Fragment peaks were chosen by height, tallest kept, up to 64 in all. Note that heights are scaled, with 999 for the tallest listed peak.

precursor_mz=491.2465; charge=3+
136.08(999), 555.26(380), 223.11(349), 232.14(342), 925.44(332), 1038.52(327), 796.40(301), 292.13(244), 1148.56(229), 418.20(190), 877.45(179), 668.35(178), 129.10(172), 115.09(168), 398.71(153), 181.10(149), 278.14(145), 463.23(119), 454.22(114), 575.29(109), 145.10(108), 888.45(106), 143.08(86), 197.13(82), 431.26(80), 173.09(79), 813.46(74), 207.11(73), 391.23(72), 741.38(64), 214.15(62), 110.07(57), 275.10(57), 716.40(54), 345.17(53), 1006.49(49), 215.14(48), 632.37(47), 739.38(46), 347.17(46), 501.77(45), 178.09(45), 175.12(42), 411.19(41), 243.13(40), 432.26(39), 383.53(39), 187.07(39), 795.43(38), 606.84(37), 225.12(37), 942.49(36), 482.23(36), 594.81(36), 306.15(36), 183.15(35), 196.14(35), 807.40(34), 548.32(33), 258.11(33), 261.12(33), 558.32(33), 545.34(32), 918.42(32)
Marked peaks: 129.10 = y1-H2O, 136.08 = immonium Y, 223.11 = a2, 345.17 = int SKE, 391.23 = y3, 411.19 = b7++, 716.40 = y6-CH4SO, 813.46 = y7-CH4SO, 877.45 = y7, 942.49 = y8-CH4SO, 1006.49 = y8
Plausible peptides:
1. SYSKEPEM[+15.9949]LPFK 0.90
Calculated monoisotopic mass: 1470.7065 Da
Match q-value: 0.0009
Taxon: Sordaria macrospora
Measured neutral mass: 1470.718 Da

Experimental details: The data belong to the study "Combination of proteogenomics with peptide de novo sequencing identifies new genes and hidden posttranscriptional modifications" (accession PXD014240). The sample material stems from Sordaria macrospora. Conditions of this sample: strain: R19027 (wild type); genotype: wild type; genome: PRJNA391581; material: mycelium; time: 7 days; medium: BMM liquid medium; method: trypsin digestion, pH 8. Digestion was done with trypsin.